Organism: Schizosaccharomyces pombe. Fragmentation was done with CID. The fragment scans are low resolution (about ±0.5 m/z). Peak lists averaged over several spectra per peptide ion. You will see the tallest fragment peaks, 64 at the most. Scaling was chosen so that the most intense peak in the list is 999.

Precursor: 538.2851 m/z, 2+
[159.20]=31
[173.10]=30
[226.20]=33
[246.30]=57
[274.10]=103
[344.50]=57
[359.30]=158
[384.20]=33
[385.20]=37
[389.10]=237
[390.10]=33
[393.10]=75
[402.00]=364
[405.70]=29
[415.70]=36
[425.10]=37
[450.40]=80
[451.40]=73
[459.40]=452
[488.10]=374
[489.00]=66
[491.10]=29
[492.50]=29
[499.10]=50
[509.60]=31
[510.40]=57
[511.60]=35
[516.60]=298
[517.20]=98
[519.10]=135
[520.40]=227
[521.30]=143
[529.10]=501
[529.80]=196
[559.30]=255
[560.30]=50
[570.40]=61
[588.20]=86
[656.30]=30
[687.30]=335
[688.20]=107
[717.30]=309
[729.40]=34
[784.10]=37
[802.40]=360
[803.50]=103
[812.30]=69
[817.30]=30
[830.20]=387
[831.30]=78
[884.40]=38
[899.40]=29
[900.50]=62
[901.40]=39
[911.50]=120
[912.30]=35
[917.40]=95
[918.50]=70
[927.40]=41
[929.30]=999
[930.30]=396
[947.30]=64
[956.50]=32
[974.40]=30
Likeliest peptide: TGDDKAELVK
How sure: 99%
PTMs: none | Calculated mass: 1074.5557 Da | Matched intensity: 74% | Residues whose order the peaks leave open: none
Ions assigned: 929.30 is b9, 529.10 is precursor-H2O^2, 459.40 is y8^2, 930.30 is b9 isotope, 830.20 is b8, 488.10 is y4, 402.00 is y7^2, 802.40 is y7, 687.30 is y6, 717.30 is b7, 559.30 is y5, 389.10 is b4, 359.30 is y3, 911.50 is b9-H2O, 688.20 is y6 isotope, 274.10 is b3, 803.50 is y7 isotope, 517.20 is b5, 917.40 is y8, 588.20 is b6, 831.30 is b8 isotope, 918.50 is y8 isotope, 812.30 is b8-H2O, 489.00 is y4 isotope, 900.50 is y8-NH3, 499.10 is b5-H2O, 390.10 is b4 isotope, 956.50 is y9-H2O, 159.20 is b2, 974.40 is y9, 899.40 is y8-H2O